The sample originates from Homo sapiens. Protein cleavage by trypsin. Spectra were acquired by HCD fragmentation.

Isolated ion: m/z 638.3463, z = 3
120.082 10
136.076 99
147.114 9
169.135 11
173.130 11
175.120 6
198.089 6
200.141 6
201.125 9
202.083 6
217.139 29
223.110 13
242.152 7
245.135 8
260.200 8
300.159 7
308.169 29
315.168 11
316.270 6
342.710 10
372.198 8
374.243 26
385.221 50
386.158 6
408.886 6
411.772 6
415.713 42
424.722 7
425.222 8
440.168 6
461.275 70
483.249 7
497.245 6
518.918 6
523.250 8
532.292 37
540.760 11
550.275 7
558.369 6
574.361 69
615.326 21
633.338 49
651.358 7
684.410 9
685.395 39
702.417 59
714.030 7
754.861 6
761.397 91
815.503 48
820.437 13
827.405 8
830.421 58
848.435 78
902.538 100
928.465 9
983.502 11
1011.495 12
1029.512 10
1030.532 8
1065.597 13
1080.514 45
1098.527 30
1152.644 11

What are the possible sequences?
RLN(deam)FTQSYSLQLSNLK (0.99)

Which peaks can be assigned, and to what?
902.538 y_8
136.076 Y immonium
761.397 b_6
848.435 b_7
461.275 y_4
574.361 y_5
702.417 y_6
830.421 b_7-H2O
385.221 b_3
633.338 b_5
815.503 y_7
1080.514 b_9-H2O
415.713 b_7-H2O^2
685.395 y_6-NH3
532.292 b_4
1098.527 b_9
308.169 b_5-H2O^2
374.243 y_3
615.326 b_5-H2O
820.437 a_7
1065.597 y_9
1011.495 b_8
540.760 b_9-H2O^2
173.130 int SL-CO
983.502 a_8
315.168 int LSN
1152.644 y_10
120.082 F immonium
342.710 y_6-H2O^2
684.410 y_6-H2O
147.114 y_1
201.125 int SL
827.405 b_14^2
372.198 b_6-H2O^2
260.200 y_2
242.152 int LQ
424.722 b_7^2
497.245 b_8-H2O^2
202.083 int SN

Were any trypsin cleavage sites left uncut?
The peptide has 1, after R1.